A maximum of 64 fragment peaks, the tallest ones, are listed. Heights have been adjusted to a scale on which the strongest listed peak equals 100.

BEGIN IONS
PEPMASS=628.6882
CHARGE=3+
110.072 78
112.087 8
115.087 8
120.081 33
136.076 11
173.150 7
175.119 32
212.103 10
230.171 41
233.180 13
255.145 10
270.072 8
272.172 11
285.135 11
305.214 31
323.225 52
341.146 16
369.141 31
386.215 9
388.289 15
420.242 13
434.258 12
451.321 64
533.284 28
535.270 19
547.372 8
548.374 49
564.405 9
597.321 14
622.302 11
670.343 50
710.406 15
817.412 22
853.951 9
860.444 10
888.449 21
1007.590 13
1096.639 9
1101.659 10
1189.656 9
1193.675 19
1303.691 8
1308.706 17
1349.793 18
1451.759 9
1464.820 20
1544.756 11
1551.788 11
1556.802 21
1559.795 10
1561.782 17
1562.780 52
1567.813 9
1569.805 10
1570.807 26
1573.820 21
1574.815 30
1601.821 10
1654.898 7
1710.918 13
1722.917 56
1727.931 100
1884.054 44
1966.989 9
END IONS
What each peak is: 112.087 (imm(R-NH3)); 305.214 (tag ion); 420.242 (b(1)); 451.321 (y(1)); 535.270 (b(2)); 564.405 (y(2)); 622.302 (b(3)); 860.444 (b(5)-NH3); 1007.590 (y(6)); 1349.793 (y(9)); 1464.820 (y(10)); 1884.054 (parent)
Candidate sequences:
1. [TMTpro]-DDSVRPNMTLK[TMTpro] 0.90
Formula: C68[13C]14H140N18[15N]4O25S; Calculated mass: 1883.0432 Da; Error: -0.2 ppm; Matched intensity: 19%; Backbone bonds with an ion: 6 of 10; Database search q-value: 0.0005; Source protein: Intermembrane lipid transfer protein VPS13C (VPS13C, Q709C8); Protein positions: 2096-2106; Species: Homo sapiens; Precursor neutral mass: 1883.043 Da; Residues the ladder does not order: V4-R5, P6-T9

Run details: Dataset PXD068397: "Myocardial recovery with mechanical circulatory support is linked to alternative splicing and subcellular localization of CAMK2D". The sample was sourced from Homo sapiens. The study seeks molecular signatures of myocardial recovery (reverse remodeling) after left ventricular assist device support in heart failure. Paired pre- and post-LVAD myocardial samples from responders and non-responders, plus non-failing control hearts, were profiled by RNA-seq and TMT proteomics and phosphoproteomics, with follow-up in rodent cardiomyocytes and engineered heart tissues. Proteolysis: trypsin. The experiment used Q Exactive HF-X as its mass spectrometer. Multiply charged fragments may be listed at their singly charged m/z, since the data were charge-deconvoluted.